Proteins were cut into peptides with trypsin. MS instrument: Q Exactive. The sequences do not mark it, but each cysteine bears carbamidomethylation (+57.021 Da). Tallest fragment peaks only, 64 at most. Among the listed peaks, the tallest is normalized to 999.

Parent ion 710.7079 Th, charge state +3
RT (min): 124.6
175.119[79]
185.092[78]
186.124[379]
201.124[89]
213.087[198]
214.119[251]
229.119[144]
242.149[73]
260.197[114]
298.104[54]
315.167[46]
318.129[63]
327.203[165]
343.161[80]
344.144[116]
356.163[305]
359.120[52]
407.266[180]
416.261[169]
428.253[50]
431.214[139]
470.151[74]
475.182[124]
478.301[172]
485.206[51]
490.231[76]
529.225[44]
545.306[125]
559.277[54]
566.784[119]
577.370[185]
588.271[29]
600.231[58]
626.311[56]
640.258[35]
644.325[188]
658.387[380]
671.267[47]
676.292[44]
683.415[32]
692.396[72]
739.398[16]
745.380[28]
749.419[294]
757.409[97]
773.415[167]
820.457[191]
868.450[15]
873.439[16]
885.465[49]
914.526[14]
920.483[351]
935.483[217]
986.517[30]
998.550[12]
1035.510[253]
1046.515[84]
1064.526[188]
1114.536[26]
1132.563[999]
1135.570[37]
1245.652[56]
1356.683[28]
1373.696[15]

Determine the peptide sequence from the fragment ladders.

For the precursor at m/z 710.7079 in charge state 3+, the neutral mass is 2129.102 Da.

y ions, from the C-terminus, starting at water plus a proton (19.018):
y1 175.119: +156.101 = R
y? 416.261: +241.142 = a gap consistent with L/I + Q
y? 545.306: +129.045 = E
y? 658.387: +113.081 = L/I
y? 773.415: +115.028 = D
y? 920.483: +147.068 = F
y? 1035.510: +115.027 = D
y? 1132.563: +97.053 = P
y? 1245.652: +113.089 = L/I
y? 1373.696: +128.044 = Q
Spacing between the final y ion and MH+: 756.41 = a stretch of undetermined residues

Here is the b series, read from the N-terminus and starting from a proton (1.007):
b2 214.119: +213.112 = a gap consistent with G + R, or N + V
b3 327.203: +113.084 = L/I
b4 428.253: +101.050 = T
b6 644.325: +216.072 = a gap consistent with D + T, or E + S
b7 757.409: +113.084 = L/I
b8 885.465: +128.056 = Q
b9 998.550: +113.085 = L/I

These steps get as far as [gap 213.112]LT[gap 216.072]LQLPDFDLE[gap 241.142]R, leaving the gaps open. Read L as L or I.

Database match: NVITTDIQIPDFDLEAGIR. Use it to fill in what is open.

NV weighs 213.111, for the gap of 213.112.
TD weighs 216.075, for the gap of 216.072.
AGI weighs 241.143, for the gap of 241.142.
Total: 2129.100 Da calculated, 2129.102 Da from the precursor.

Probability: 99%
Assignments:
| m/z | ion |
|---|---|
| 175.12 | y1 |
| 185.09 | internal PD-CO |
| 186.12 | a2 |
| 201.12 | internal DI-CO |
| 213.09 | internal PD |
| 214.12 | b2 |
| 229.12 | internal DI |
| 242.15 | internal IQ |
| 318.13 | internal TTD |
| 327.20 | b3 |
| 416.26 | y4 |
| 428.25 | b4 |
| 431.21 | internal ITTD |
| 475.18 | internal PDFD |
| 545.31 | y5 |
| 566.78 | y10++ |
| 588.27 | internal PDFDL |
| 626.31 | b6-H2O |
| 644.33 | b6 |
| 658.39 | y6 |
| 739.40 | b7-H2O |
| 757.41 | b7 |
| 773.42 | y7 |
| 885.47 | b8 |
| 920.48 | y8 |
| 998.55 | b9 |
| 1035.51 | y9 |
| 1132.56 | y10 |
| 1245.65 | y11 |
| 1356.68 | y12-NH3 |
| 1373.70 | y12 |